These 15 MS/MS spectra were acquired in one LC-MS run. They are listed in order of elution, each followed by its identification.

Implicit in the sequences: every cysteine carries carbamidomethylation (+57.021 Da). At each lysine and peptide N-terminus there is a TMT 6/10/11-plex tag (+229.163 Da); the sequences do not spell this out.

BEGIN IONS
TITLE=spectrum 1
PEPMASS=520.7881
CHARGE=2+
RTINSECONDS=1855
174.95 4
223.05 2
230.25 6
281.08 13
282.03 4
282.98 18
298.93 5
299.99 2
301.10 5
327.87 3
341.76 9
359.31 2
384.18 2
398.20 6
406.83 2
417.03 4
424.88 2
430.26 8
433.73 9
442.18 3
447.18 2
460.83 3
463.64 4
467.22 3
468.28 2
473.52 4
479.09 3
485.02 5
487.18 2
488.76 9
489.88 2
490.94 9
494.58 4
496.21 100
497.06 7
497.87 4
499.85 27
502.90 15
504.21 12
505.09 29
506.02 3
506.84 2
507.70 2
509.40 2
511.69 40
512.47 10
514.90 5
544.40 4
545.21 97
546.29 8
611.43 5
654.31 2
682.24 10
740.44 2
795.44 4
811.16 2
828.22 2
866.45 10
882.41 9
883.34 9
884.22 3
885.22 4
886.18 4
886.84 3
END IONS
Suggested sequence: AEDHLAR (0.99)
Modifications: only the fixed ones
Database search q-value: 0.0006
Source protein: TmcB/TmcC TPR repeats domain-containing protein (PAPYR_1365, A0ABQ8UZF1)
Fragment assignments:
496.21: y4
301.10: b1 +A
430.26: b2 +E
545.21: b3 +D
682.24: b4 +H
341.76: b4(2+)
795.44: b5 +L
866.45: b6 +A
433.73: b6(2+)
511.69: precursor-18(2+)
497.06: y4 13C
546.29: b3 13C

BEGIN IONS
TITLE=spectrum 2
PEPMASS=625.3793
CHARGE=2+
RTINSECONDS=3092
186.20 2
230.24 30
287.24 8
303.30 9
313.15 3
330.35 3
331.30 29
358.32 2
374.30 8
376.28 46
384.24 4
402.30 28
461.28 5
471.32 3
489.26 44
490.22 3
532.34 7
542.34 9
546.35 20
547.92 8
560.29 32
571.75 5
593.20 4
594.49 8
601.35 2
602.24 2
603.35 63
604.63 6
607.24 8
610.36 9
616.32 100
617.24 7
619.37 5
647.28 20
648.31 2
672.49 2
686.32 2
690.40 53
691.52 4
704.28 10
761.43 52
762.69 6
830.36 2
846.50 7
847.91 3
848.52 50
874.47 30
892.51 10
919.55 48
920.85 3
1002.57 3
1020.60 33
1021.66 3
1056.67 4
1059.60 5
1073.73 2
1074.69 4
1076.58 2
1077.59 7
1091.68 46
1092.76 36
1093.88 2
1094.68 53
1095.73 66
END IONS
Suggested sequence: TASASGGIK (0.99)
Modifications: only the fixed ones
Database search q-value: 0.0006
Fragment assignments:
376.28: y1 +K
546.35: y3 +GI
603.35: y4 +G
690.40: y5 +S
761.43: y6 +A
848.52: y7 +S
919.55: y8 +A
331.30: b1 +T
402.30: b2 +A
560.29: b4 +SA
647.28: b5 +S
704.28: b6 +G
874.47: b8 +GI
358.32: y1-18
672.49: y5-18
384.24: b2-18
542.34: b4-18
686.32: b6-18
303.30: a1
374.30: a2
461.28: a3
532.34: a4
619.37: a5
846.50: a8
489.26: b3 or y2
616.32: precursor-18(2+)
648.31: b5 13C
691.52: y5 13C

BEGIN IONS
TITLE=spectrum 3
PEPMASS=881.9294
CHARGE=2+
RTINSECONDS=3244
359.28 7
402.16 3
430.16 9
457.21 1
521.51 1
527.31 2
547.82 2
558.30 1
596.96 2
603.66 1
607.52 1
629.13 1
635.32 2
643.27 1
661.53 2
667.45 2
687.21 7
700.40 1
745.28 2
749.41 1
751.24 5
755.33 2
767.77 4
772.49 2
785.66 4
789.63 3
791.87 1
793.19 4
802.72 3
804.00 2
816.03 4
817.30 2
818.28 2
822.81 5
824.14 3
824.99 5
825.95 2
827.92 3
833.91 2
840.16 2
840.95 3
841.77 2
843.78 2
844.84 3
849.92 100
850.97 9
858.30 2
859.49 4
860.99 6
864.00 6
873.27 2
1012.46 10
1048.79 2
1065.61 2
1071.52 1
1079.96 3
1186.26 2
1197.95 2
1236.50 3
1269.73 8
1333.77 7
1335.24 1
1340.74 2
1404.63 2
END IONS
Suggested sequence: EAPPTTADTEM(ox)AAGR (0.90)
Modifications: oxidation on M11
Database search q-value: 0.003
Source protein: Bud site selection protein 20 (PAPYR_6102, A0ABQ8UG92)
Fragment assignments:
751.24: y7
1236.50: y12
1404.63: y14 +AP
359.28: b1 +E
430.16: b2 +A
527.31: b3 +P
1012.46: b8
402.16: a2

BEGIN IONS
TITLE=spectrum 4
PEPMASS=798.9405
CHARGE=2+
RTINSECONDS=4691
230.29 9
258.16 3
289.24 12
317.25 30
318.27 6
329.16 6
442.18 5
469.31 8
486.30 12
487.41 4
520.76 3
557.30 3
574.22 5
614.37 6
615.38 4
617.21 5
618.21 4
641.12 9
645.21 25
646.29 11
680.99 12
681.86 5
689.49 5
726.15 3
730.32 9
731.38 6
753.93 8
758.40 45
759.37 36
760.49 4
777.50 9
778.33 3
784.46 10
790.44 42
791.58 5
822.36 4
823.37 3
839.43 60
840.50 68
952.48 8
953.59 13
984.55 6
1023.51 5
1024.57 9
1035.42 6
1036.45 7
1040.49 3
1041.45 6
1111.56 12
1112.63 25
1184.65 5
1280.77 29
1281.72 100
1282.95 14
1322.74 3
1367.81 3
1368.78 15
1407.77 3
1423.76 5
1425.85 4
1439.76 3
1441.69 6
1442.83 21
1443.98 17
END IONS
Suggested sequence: SPCALPQGAPITR (0.99)
Modifications: only the fixed ones
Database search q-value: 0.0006
Source protein: Translation initiation factor 3 subunit M (PAPYR_6100, A0ABQ8UG81)
Fragment assignments:
486.30: y4
557.30: y5 +A
614.37: y6 +G
839.43: y8 +PQ
952.48: y9 +L
1280.77: y12 +PCA
641.12: y12(2+)
317.25: b1 +S
574.22: b3 +PC
645.21: b4 +A
758.40: b5 +L
1040.49: b8 +PQG
1111.56: b9 +A
258.16: y2-18
469.31: y4-17
822.36: y8-17
289.24: a1
730.32: a5
487.41: y4 13C
646.29: b4 13C

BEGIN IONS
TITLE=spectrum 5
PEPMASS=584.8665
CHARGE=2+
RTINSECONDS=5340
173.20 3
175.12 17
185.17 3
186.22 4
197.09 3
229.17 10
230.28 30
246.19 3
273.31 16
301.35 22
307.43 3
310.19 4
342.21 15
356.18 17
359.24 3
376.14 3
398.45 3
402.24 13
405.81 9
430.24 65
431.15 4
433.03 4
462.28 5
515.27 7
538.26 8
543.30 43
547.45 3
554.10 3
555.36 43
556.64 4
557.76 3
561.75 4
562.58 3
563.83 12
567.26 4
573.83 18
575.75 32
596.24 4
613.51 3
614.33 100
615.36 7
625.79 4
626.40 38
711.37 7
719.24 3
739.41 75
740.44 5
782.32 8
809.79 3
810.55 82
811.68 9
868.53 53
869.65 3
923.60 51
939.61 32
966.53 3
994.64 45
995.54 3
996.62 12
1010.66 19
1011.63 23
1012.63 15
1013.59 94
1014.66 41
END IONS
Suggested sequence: AELAPVLAR (0.99)
Modifications: only the fixed ones
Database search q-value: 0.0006
Source protein: 6-deoxyerythronolide-B synthase EryA1 (PAPYR_2110, A0ABQ8UUU9)
Fragment assignments:
175.12: y1 +R
246.19: y2 +A
359.24: y3 +L
555.36: y5 +PV
626.40: y6 +A
739.41: y7 +L
868.53: y8 +E
301.35: b1 +A
430.24: b2 +E
543.30: b3 +L
614.33: b4 +A
711.37: b5 +P
810.55: b6 +V
923.60: b7 +L
994.64: b8 +A
229.17: y2-17
342.21: y3-17
538.26: y5-17
273.31: a1
402.24: a2
515.27: a3
575.75: precursor-18(2+)
431.15: b2 13C
615.36: b4 13C
740.44: y7 13C
811.68: b6 13C
869.65: y8 13C
995.54: b8 13C

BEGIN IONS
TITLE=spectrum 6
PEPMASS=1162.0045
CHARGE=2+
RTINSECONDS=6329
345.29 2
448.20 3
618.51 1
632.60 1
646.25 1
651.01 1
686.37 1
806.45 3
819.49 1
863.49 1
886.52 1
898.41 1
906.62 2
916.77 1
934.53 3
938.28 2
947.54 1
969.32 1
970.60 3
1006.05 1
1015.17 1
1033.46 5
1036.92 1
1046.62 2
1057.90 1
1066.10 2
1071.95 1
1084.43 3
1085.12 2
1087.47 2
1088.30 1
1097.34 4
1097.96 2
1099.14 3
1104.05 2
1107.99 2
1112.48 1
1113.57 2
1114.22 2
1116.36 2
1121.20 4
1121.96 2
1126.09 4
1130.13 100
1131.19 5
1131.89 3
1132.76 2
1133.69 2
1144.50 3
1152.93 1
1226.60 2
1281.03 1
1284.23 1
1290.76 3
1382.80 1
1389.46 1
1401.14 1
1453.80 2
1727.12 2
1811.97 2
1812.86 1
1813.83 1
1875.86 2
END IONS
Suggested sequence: DTSLCGAVEQM(ox)YCDMAAR (0.90)
Modifications: oxidation on M11
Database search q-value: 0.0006
Source protein: 60S ribosomal protein L18a (PAPYR_6973, A0ABQ8UL49)
Fragment assignments:
448.20: y4
345.29: b1 +D
806.45: b5
934.53: b7 +GA
1290.76: b10 +VEQ
906.62: a7

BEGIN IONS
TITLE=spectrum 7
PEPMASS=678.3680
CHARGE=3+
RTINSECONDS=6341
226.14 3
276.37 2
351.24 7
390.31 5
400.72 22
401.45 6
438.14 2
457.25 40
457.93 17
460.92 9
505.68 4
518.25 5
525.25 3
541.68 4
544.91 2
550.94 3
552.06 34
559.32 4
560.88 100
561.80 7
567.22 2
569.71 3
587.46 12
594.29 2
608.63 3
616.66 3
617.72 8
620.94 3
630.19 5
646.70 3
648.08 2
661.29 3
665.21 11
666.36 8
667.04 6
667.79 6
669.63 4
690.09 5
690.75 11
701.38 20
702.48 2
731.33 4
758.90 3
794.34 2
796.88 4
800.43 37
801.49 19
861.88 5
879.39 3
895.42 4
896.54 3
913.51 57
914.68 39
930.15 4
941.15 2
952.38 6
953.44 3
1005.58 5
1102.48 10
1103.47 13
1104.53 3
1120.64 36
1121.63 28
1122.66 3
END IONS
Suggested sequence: ETVAAVIPAGTEFQNTR (0.99)
Modifications: only the fixed ones
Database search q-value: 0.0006
Source protein: Dynein molecular motor protein light chain 1 (PAPYR_10606, A0ABQ8U5J6)
Fragment assignments:
390.31: y3 +NTR
518.25: y4 +Q
665.21: y5 +F
794.34: y6 +E
895.42: y7 +T
952.38: y8 +G
560.88: y10(2+) +PA
617.72: y11(2+) +I
667.04: y12(2+) +V
559.32: b3 +ETV
701.38: b5 +AA
800.43: b6 +V
400.72: b6(2+)
913.51: b7 +I
457.25: b7(2+)
879.39: b15(2+)
930.15: b16(2+) +T
1102.48: y10-18
1103.47: y10-17
1120.64: y10 or b10-18
801.49: b6 13C
914.68: b7 13C
953.44: y8 13C
1104.53: y10-17 13C

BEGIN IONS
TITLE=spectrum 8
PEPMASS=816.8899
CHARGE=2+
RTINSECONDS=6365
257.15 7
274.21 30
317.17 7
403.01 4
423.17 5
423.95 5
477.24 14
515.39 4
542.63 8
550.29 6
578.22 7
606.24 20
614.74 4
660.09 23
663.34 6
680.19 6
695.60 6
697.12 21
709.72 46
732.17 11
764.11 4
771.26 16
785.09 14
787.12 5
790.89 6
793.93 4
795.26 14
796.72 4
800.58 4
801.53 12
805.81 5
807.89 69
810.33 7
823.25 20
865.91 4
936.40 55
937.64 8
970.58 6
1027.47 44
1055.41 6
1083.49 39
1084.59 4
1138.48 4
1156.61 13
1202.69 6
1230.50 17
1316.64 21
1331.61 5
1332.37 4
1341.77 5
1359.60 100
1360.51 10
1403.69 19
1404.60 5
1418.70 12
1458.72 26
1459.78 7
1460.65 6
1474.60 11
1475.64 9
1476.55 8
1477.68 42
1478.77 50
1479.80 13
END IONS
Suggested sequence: SCEGCIFFEVR (0.99)
Modifications: only the fixed ones
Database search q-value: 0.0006
Source protein: Ribosome biogenesis protein BRX1 (PAPYR_2940, A0ABQ8USL6)
Fragment assignments:
274.21: y2 +VR
550.29: y4 +FE
810.33: y6 +IF
970.58: y7 +C
1027.47: y8 +G
1156.61: y9 +E
1316.64: y10 +C
317.17: b1 +S
477.24: b2 +C
606.24: b3 +E
663.34: b4 +G
823.25: b5 +C
936.40: b6 +I
1083.49: b7 +F
1230.50: b8 +F
1359.60: b9 +E
1458.72: b10 +V
257.15: y2-17
1138.48: y9-18
578.22: a3
1055.41: a7
1331.61: a9
807.89: precursor-18(2+)
1084.59: b7 13C
1360.51: b9 13C
1459.78: b10 13C

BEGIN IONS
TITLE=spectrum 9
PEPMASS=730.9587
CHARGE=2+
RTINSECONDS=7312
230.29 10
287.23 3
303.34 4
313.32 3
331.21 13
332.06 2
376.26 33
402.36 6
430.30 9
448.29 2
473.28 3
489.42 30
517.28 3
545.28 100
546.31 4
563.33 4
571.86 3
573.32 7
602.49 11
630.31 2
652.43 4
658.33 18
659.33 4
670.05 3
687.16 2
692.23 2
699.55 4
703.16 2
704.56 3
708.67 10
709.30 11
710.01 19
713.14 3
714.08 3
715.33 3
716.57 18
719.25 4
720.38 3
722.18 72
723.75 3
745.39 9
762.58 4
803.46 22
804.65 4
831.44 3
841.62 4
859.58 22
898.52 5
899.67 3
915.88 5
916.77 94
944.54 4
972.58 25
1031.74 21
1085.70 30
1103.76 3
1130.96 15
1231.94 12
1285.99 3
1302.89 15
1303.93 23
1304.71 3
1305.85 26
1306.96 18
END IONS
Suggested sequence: TVDLSNILK (0.99)
Modifications: only the fixed ones
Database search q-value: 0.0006
Source protein: Dynein heavy chain 2 (PAPYR_7518, A0ABQ8UCZ1)
Fragment assignments:
376.26: y1 +K
489.42: y2 +L
602.49: y3 +I
716.57: y4 +N
803.46: y5 +S
916.77: y6 +L
1031.74: y7 +D
1130.96: y8 +V
331.21: b1 +T
430.30: b2 +V
545.28: b3 +D
658.33: b4 +L
745.39: b5 +S
859.58: b6 +N
972.58: b7 +I
1085.70: b8 +L
699.55: y4-17
898.52: y6-18
841.62: b6-18
303.34: a1
517.28: a3
722.18: precursor-18(2+)
546.31: b3 13C
659.33: b4 13C
804.65: y5 13C

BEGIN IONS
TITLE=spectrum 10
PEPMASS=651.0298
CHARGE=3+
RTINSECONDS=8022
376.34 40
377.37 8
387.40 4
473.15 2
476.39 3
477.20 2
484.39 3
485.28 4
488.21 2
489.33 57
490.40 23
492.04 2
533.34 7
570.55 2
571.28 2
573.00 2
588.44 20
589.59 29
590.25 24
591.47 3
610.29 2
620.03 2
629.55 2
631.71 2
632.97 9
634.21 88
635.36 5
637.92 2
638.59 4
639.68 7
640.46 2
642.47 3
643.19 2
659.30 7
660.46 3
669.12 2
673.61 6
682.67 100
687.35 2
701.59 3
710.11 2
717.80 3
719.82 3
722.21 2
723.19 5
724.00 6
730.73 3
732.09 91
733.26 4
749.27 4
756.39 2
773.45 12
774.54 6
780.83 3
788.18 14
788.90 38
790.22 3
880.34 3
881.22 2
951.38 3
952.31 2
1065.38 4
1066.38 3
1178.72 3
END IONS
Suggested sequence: FDQEMANINAVLK (0.99)
Modifications: only the fixed ones
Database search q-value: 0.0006
Source protein: Thiamine pyrophosphokinase (PAPYR_3983, A0ABQ8URD4)
Fragment assignments:
376.34: y1 +K
489.33: y2 +L
588.44: y3 +V
659.30: y4 +A
773.45: y5 +N
788.18: y12(2+)
749.27: b4
880.34: b5 +M
951.38: b6 +A
476.39: b6(2+)
1065.38: b7 +N
533.34: b7(2+)
1178.72: b8 +I
589.59: b8(2+)
682.67: b10(2+) +NA
732.09: b11(2+) +V
788.90: b12(2+) +L
377.37: y1 13C
490.40: y2 13C
660.46: y4 13C
774.54: y5 13C
1066.38: b7 13C

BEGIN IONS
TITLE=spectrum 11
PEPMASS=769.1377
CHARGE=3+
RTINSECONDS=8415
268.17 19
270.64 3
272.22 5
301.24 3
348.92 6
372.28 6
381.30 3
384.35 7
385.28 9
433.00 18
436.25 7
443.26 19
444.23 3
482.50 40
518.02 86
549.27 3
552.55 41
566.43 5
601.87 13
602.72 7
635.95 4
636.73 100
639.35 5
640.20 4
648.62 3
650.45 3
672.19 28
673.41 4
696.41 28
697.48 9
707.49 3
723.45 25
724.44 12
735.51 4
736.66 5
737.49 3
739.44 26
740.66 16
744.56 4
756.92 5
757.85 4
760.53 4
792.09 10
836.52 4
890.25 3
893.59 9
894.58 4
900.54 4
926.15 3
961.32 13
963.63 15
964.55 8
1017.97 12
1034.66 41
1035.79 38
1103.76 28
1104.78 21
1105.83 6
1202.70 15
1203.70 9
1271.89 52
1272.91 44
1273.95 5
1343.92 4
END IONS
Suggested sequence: AAAPVGAPVAPAPIGLPVAALPR (0.99)
Modifications: only the fixed ones
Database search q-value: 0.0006
Source protein: Ribosome production factor 1 (PAPYR_6219, A0ABQ8UI52)
Fragment assignments:
272.22: y2 +PR
385.28: y3 +L
723.45: y7
836.52: y8 +L
893.59: y9 +G
1103.76: y11 +PI
552.55: y11(2+)
1271.89: y13 +PA
636.73: y13(2+)
672.19: y14(2+) +A
301.24: b1 +A
372.28: b2 +A
443.26: b3 +A
639.35: b5 +PV
696.41: b6 +G
433.00: b8(2+) +AP
963.63: b9 +V
482.50: b9(2+)
1034.66: b10 +A
518.02: b10(2+)
566.43: b11(2+) +P
1202.70: b12 +A
601.87: b12(2+)
650.45: b13(2+) +P
735.51: b15(2+) +IG
792.09: b16(2+) +L
890.25: b18(2+) +PV
961.32: b20(2+) +AA
1017.97: b21(2+) +L
739.44: a7
444.23: b3 13C
697.48: b6 13C
724.44: y7 13C
894.58: y9 13C
964.55: b9 13C
1104.78: y11 13C
1203.70: b12 13C
1272.91: y13 13C

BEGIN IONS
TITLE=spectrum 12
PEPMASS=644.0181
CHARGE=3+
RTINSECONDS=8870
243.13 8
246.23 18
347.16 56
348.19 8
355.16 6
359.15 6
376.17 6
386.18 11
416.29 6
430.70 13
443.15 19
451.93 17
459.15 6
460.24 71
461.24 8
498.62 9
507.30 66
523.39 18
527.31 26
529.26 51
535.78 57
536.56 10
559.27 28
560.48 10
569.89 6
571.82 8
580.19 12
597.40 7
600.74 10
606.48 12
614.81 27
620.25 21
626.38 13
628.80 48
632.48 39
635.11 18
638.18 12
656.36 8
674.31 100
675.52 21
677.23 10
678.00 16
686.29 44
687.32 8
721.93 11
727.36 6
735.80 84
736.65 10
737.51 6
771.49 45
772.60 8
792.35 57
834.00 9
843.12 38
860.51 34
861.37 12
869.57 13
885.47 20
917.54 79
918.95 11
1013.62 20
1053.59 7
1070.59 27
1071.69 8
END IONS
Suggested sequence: WILENQGWDVLTAR (0.99)
Modifications: only the fixed ones
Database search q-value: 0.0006
Source protein: Intraflagellar transport protein 56 (PAPYR_3056, A0ABQ8URU3)
Fragment assignments:
246.23: y2 +AR
347.16: y3 +T
460.24: y4 +L
559.27: y5 +V
674.31: y6 +D
860.51: y7 +W
430.70: y7(2+)
917.54: y8 +G
459.15: y8(2+)
523.39: y9(2+) +Q
580.19: y10(2+) +N
416.29: b1 +W
529.26: b2 +I
771.49: b4 +LE
885.47: b5 +N
1013.62: b6 +Q
1070.59: b7 +G
535.78: b7(2+)
628.80: b8(2+) +W
686.29: b9(2+) +D
735.80: b10(2+) +V
792.35: b11(2+) +L
843.12: b12(2+) +T
656.36: y6-18
1053.59: b7-17
834.00: b12-18(2+)
869.57: b13-18(2+)
443.15: y4-17 or b5(2+)
638.18: precursor-18(3+)
461.24: y4 13C
772.60: b4 13C
861.37: y7 13C
1071.69: b7 13C

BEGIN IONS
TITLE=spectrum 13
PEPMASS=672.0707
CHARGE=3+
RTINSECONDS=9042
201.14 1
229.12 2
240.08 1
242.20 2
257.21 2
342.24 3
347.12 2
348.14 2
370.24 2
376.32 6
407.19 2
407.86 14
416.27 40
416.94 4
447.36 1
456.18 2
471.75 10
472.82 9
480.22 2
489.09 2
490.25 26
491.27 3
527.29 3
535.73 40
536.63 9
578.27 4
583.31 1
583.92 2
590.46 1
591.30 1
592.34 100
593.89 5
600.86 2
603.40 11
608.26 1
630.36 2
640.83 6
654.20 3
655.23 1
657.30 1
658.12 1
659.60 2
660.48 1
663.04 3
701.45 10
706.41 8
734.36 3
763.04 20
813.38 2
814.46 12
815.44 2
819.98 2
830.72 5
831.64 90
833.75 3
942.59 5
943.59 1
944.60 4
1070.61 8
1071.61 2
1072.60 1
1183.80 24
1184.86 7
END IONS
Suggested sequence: WTLALQQLPMINK (0.99)
Modifications: only the fixed ones
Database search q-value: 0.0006
Source protein: E3 ubiquitin-protein ligase (PAPYR_3188, A0ABQ8UN07)
Fragment assignments:
376.32: y1 +K
490.25: y2 +N
603.40: y3 +I
734.36: y4 +M
831.64: y5 +P
944.60: y6 +L
416.27: b1 +W
630.36: b3 +TL
701.45: b4 +A
407.86: b5(2+) +L
942.59: b6 +Q
471.75: b6(2+)
1070.61: b7 +Q
535.73: b7(2+)
1183.80: b8 +L
592.34: b8(2+)
640.83: b9(2+) +P
706.41: b10(2+) +M
763.04: b11(2+) +I
819.98: b12(2+) +N
814.46: b5 or y5-17
491.27: y2 13C
943.59: b6 13C
1071.61: b7 13C
1184.86: b8 13C

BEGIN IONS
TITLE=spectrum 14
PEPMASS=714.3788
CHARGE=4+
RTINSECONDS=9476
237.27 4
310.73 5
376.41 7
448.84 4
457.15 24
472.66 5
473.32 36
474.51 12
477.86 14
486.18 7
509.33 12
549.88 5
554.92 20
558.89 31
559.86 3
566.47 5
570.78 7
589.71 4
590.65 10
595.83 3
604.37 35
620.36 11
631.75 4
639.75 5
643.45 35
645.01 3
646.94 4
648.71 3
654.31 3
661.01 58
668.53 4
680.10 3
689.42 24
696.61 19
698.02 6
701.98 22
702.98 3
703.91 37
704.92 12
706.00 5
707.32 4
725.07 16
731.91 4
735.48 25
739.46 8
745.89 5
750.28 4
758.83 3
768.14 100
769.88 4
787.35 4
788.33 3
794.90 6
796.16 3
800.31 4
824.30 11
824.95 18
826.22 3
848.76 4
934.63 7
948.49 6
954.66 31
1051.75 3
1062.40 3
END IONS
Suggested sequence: DGTGFLQCVLGAPM(ox)IQSVDFPK (0.99)
Modifications: oxidation on M14
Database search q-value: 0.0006
Source protein: asparagine--tRNA ligase (PAPYR_7293, A0ABQ8UDE5)
Fragment assignments:
376.41: y1 +K
473.32: y2 +P
620.36: y3 +F
735.48: y4 +D
703.91: y10(2+)
739.46: y11(2+) +A
768.14: y12(2+) +G
824.95: y13(2+) +L
707.32: b5
948.49: b7 +LQ
554.92: b8(2+) +C
604.37: b9(2+) +V
661.01: b10(2+) +L
725.07: b12(2+) +GA
689.42: b11(2+) or b5-18
474.51: y2 13C

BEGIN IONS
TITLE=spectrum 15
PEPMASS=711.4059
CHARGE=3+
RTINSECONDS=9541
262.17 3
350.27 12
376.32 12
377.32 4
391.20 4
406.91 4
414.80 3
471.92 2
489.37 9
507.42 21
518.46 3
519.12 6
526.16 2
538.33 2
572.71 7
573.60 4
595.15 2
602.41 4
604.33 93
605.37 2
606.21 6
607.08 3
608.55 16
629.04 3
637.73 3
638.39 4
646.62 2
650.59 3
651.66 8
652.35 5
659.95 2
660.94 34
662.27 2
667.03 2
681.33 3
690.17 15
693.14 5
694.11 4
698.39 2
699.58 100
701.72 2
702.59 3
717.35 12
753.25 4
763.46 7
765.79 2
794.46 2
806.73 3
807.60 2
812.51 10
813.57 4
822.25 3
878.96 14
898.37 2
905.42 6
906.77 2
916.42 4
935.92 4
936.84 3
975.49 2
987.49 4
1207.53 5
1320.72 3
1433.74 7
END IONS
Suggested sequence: FPCEAAMNGLLPLLK (0.99)
Modifications: only the fixed ones
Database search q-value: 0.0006
Source protein: Uncharacterized protein (PAPYR_2431, A0ABQ8UTG7)
Fragment assignments:
376.32: y1 +K
489.37: y2 +L
602.41: y3 +L
699.58: y4 +P
350.27: y4(2+)
812.51: y5 +L
406.91: y5(2+)
763.46: b4
905.42: b6 +AA
1207.53: b9 +MNG
604.33: b9(2+)
1320.72: b10 +L
660.94: b10(2+)
1433.74: b11 +L
717.35: b11(2+)
878.96: b14(2+) or y14(2+)

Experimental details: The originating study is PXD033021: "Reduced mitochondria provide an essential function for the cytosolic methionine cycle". The analysed material came from Paratrimastix pyriformis. Sample conditions: material: cells; tmt channels: differential centrifugation subcellular fractions (LOPIT). Proteolytic enzyme: trypsin. The fragmentation method was CID, and the measurements were made on Orbitrap Fusion. The fragment scans are low resolution (about ±0.5 m/z).